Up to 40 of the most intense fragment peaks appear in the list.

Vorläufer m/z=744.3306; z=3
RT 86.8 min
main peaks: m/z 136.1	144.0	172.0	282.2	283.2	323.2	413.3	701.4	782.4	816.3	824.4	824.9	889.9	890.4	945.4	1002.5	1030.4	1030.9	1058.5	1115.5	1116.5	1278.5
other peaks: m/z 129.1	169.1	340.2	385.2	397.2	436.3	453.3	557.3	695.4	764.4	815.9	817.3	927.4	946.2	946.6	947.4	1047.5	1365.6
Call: [+43.0058]-QPAIMPGQSYGLEDGSC[+57.0215]SYK
Certainty: 0.80
Also possible: anything else - 0.20
Observed mass: 2229.970 Da
Interpreted peaks:
129.1: y1-H2O
136.1: Imm-Y
144.0: a1
172.0: b1
323.2: b3-NH3
340.2: b3
397.2: y3
436.3: b4-NH3
453.3: b4
557.3: y4
701.4: y6
816.3: y7
817.3: y7 M+1
824.4: y15 2+
889.9: y16 2+
927.4: y8-H2O
945.4: y8
1030.4: y19 2+
1058.5: y9
1115.5: y10
1278.5: y11
1365.6: y12

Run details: Source species: Homo sapiens. Digestion protease: trypsin. Mass spectrometer Orbitrap Fusion Lumos, fragmentation HCD. The fragment scans are low resolution (about ±0.5 m/z).